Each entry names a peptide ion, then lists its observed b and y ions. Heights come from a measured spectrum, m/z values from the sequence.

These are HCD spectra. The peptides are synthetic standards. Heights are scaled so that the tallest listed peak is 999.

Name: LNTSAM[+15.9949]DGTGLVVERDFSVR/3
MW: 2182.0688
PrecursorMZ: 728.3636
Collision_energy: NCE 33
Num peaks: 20
175.12 306 y1
228.13 586 b2
274.19 30 y2
329.18 119 b3
361.22 25 y3
390.21 28 y6++
508.29 339 y4
553.80 102 y9++
610.34 29 y10++
623.31 46 y5
638.85 168 y11++
689.38 129 y12++
717.89 999 y13++
775.40 608 y14++
779.42 49 y6
848.92 391 y15++
884.44 369 y16++
927.95 438 y17++
978.48 277 y18++
1035.50 100 y19++

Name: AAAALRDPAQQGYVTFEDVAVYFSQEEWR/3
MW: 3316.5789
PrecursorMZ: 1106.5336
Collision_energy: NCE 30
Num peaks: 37
143.08 26 b2
175.12 219 y1
214.12 59 b3
285.16 58 b4
361.20 315 y2
398.24 50 b5
490.24 111 y3
547.29 90 b11++
554.34 117 b6
575.80 282 b12++
619.28 142 y4
622.29 32 y9++
657.33 194 b13++
669.37 225 b7
706.87 130 b14++
747.34 172 y5
757.39 240 b15++
766.42 41 b8
834.37 498 y6
837.46 154 b9
895.45 52 b17++
952.96 142 b18++
965.52 281 b10
981.44 714 y7
1002.49 98 b19++
1038.01 73 b20++
1093.57 205 b11
1144.51 999 y8
1150.60 140 b12
1243.57 471 y9
1313.66 208 b13
1314.61 705 y10
1412.73 343 b14
1513.78 92 b15
1528.71 82 y12
1657.75 72 y13
1905.87 68 y15

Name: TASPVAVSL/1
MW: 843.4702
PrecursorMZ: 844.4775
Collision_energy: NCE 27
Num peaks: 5
357.18 290 b4
527.28 443 b6
585.36 263 y6
626.35 999 b7
713.38 355 b8

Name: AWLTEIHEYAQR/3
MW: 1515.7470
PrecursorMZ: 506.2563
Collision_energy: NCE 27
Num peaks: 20
175.12 16 y1
258.12 312 b2
303.18 7 y2
371.21 15 b3
374.21 21 y3
402.19 103 y6++
458.74 94 y7++
472.26 2 b4
523.26 64 y8++
537.28 56 y4
572.28 1 b9++
573.78 428 y9++
601.30 1 b5
630.32 999 y10++
666.32 94 y5
723.36 67 y11++
803.38 129 y6
916.46 27 y7
1045.51 23 y8
1146.55 7 y9

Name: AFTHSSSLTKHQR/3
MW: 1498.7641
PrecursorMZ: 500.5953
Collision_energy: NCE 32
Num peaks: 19
175.12 169 y1
219.11 308 b2
220.62 286 y3++
284.67 73 y4++
303.18 192 y2
335.19 109 y5++
391.74 55 y6++
435.25 63 y7++
440.24 711 y3
478.77 107 y8++
522.28 803 y9++
568.33 206 y4
590.81 712 y10++
641.34 999 y11++
669.38 238 y5
714.87 73 y12++
718.32 127 b7
956.53 161 y8
1043.56 311 y9

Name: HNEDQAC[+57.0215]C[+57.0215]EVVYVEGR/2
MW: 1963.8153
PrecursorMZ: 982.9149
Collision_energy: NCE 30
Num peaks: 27
175.12 102 y1
232.14 451 y2
252.11 999 b2
361.18 445 y3
381.15 215 b3
460.25 340 y4
496.18 616 b4
622.23 26 b10++
623.31 695 y5
695.27 279 b6
722.38 481 y6
821.45 171 y7
855.30 120 b7
914.39 134 y15++
950.49 162 y8
1015.34 48 b8
1110.52 293 y9
1144.38 137 b9
1243.45 223 b10
1270.56 404 y10
1341.59 406 y11
1469.65 256 y12
1505.58 99 b12
1584.68 215 y13
1604.65 49 b13
1713.72 264 y14
1827.76 100 y15

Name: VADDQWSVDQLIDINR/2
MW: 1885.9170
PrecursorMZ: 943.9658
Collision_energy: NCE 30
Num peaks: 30
171.11 135 b2
175.12 100 y1
286.14 113 b3
289.16 354 y2
401.17 180 b4
402.25 357 y3
517.27 847 y4
529.23 268 b5
630.36 363 y5
679.86 20 y11++
715.30 197 b6
743.44 260 y6
743.89 10 y12++
802.34 67 b7
871.50 252 y7
894.43 8 y15++
901.41 45 b8
986.53 676 y8
1016.43 34 b9
1085.59 317 y9
1144.49 34 b10
1172.63 999 y10
1257.57 42 b11
1358.71 498 y11
1370.66 13 b12
1485.69 8 b13
1486.76 47 y12
1598.77 4 b14
1601.79 34 y13
1716.82 30 y14